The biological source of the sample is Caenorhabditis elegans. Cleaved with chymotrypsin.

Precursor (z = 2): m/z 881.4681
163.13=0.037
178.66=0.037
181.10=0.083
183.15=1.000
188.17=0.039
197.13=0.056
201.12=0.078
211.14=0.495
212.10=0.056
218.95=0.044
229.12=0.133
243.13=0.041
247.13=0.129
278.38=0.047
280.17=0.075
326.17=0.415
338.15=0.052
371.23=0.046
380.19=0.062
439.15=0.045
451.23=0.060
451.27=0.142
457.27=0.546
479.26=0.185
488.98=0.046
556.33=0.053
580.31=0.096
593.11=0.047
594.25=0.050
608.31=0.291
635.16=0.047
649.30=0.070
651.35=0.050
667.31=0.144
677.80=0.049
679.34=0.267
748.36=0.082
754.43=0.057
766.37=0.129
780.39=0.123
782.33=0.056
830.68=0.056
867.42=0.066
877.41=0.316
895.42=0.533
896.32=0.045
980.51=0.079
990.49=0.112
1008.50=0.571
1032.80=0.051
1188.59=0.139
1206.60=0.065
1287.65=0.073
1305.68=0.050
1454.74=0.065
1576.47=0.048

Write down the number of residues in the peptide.
Peptide length = 16 residues.

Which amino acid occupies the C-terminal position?
Leucine or isoleucine [L/I].

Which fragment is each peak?
183.15 -> LP-CO internal, 197.13 -> VP internal, 201.12 -> a2+, 211.14 -> LP internal, 229.12 -> b2+, 243.13 -> EL internal, 247.13 -> y2+, 326.17 -> PID internal, 338.15 -> HEA internal, 380.19 -> LHE internal, 451.23 -> LHEA internal, 451.27 -> a4+, 457.27 -> y4+, 479.26 -> b4+, 556.33 -> y5+, 580.31 -> a5+, 608.31 -> b5+, 651.35 -> a6+, 679.34 -> b6+, 748.36 -> b7-H2O+, 754.43 -> y7+, 766.37 -> b7+, 867.42 -> a8+, 877.41 -> b8-H2O+, 895.42 -> b8+, 990.49 -> b9-H2O+, 1008.50 -> b9+, 1188.59 -> b11-H2O+, 1206.60 -> b11+, 1287.65 -> b12-H2O+, 1305.68 -> b12+

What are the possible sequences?
IDLHEASELPTVPIDL
Reliability: 99%

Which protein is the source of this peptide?
MaoC-like domain-containing protein (maoc-1, Q19058), residues 279 to 294.

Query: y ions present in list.
y2, y4, y5 and y7.

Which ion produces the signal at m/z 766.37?
The signal at m/z 766.37 is annotated b7+: the first 7 residues (IDLHEAS), charge 1+.